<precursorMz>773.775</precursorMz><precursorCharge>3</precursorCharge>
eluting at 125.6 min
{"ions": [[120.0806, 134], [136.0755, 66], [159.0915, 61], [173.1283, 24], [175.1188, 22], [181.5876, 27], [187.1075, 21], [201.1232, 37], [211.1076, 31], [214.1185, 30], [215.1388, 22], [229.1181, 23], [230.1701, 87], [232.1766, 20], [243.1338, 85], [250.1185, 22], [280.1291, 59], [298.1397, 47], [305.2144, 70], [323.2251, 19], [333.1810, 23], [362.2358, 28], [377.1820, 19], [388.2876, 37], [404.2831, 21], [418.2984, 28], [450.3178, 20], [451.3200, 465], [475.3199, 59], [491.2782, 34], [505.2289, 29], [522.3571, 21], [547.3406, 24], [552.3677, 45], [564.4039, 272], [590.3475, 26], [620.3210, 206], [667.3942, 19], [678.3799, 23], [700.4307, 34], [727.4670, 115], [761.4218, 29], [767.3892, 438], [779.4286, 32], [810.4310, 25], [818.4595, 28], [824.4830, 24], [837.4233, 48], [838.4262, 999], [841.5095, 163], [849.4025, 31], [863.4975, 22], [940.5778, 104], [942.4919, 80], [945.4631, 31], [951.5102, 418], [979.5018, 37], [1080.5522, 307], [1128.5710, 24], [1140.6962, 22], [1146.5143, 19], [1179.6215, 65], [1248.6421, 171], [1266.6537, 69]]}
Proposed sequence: (+304.21)-GEEFALEVSIVNYLK(+304.21)
Chance of being right: 99%
Close rivals: none
PTMs: a TMTpro tag on the N-terminus and a TMTpro tag on K15; Formula: C95[13C]14H173N19[15N]4O31; Theoretical neutral mass: 2318.3019 Da; Intensity explained: 80%; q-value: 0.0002; Source protein: CD109 antigen (Cd109, Q8R422); Location: 763-777; Organism: Mus musculus; Precursor neutral mass: 2318.303 Da; Residues whose order the peaks leave open: none
Assignments: 120.0806 [imm. F] | 136.0755 [imm. Y] | 173.1283 [internal SI-CO] | 187.1075 [internal VS] | 201.1232 [internal SI] | 211.1076 [internal EV-H2O] | 214.1185 [internal VN] | 215.1388 [internal LE-CO] | 229.1181 [internal EV] | 243.1338 [internal LE] | 305.2144 [whole tag] | 362.2358 [b1] | 377.1820 [internal VNY] | 451.3200 [y1] | 491.2782 [b2] | 564.4039 [y2] | 620.3210 [b3] | 727.4670 [y3] | 767.3892 [b4] | 810.4310 [a5] | 824.4830 [y4-NH3] | 838.4262 [b5] | 841.5095 [y4] | 940.5778 [y5] | 951.5102 [b6] | 1080.5522 [b7] | 1140.6962 [y7] | 1179.6215 [b8] | 1248.6421 [b9-H2O] | 1266.6537 [b9]

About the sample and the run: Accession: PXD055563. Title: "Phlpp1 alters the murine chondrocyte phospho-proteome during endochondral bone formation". The biological material was derived from Mus musculus. The protein sample was treated with trypsin for digestion. The mass spectrometer used for acquisition was Orbitrap Fusion Lumos.